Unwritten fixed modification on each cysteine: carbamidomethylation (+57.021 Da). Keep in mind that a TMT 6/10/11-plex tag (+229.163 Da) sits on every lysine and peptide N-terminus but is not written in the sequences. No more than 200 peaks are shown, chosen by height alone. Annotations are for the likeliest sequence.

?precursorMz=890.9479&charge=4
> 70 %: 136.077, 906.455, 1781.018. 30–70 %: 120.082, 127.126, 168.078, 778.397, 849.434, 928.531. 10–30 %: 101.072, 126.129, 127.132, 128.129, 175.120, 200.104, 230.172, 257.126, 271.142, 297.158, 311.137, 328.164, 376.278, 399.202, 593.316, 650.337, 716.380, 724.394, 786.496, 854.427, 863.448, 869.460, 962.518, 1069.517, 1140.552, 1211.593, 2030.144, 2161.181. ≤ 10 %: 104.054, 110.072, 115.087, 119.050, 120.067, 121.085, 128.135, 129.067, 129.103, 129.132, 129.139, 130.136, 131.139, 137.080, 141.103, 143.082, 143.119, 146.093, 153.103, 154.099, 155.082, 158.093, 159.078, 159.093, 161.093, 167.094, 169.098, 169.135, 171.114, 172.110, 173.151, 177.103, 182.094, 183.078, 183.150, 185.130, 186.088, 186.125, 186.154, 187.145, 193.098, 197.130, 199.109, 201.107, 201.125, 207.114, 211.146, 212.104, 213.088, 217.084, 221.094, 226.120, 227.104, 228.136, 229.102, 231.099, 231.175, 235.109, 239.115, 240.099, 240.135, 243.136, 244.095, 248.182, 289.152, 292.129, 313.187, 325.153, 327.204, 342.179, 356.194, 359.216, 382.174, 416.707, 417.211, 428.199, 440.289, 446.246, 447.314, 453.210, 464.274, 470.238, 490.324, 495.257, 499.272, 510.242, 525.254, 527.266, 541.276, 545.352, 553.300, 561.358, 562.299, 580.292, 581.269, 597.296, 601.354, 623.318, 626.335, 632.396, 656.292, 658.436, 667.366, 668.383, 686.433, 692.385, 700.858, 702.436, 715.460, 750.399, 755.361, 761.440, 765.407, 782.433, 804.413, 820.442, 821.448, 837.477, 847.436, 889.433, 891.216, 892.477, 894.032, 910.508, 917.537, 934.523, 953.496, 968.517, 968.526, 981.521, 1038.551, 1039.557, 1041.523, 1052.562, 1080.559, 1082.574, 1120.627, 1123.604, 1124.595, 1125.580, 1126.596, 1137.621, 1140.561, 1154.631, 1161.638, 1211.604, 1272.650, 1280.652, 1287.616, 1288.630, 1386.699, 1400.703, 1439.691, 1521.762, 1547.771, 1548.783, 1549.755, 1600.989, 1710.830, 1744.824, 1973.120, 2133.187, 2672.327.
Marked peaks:
* 161.09 = y2
* 289.15 = y3
* 417.21 = y4
* 359.22 = b1
* 446.25 = b2
* 593.32 = b3
* 650.34 = b4
* 778.40 = b5
* 849.43 = b6
* 906.46 = b7
* 1069.52 = b8
* 1140.55 = b9
* 1211.59 = b10
* 1439.69 = b12
* 143.08 = y2-H2O
* 271.14 = y3-H2O
* 399.20 = y4-H2O
* 750.40 = a5
* 1041.52 = a8
* 240.14 = internal-AAP
* 257.13 = internal-GQA
* 292.13 = internal-SFG
* 297.16 = internal-PAQ
* 313.19 = internal-QAL
* 327.20 = internal-VVQ
* 328.16 = internal-QQA
* 342.18 = internal-QAAA
* 356.19 = internal-VQQ
* 428.20 = internal-MPAQ
* 525.25 = internal-PMPAQ
* 527.27 = internal-PAQMV
* 626.34 = internal-PAQMVV
* 656.29 = internal-PMPAQM
* 101.07 = imm(Q)
* 104.05 = imm(M)
* 120.08 = imm(F)
* 136.08 = imm(Y)
* 230.17 = tag ion
* 126.13 = reporter ion
* 127.13 = reporter ion
* 127.13 = reporter ion
* 128.13 = reporter ion
* 128.14 = reporter ion
* 129.13 = reporter ion
* 129.14 = reporter ion
* 130.14 = reporter ion
* 131.14 = reporter ion
* 121.09 = imm(F) iso1
* 137.08 = imm(Y) iso1
* 231.18 = tag ion iso1
Ranking:
* ESFGQAGYAAPMPAQMVVVQQALAQQAAAQQAA: 90%
Chemical formula: C152[13C]4H247N42[15N]O48S2; Calculated monoisotopic mass: 3559.7755 Da; Precursor mass error: -3.6 ppm; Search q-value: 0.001; Species: Cupriavidus necator; Neutral mass: 3559.762 Da; Residues the ladder does not order: P11-M12, P13-A29

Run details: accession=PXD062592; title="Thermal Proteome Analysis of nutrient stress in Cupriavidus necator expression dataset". Species of origin: Cupriavidus necator H16. Sample conditions: strain: H16; material: cells. The peptides result from digestion with trypsin. Recorded on Q Exactive. Note that fragments of known charge are reported as if singly charged.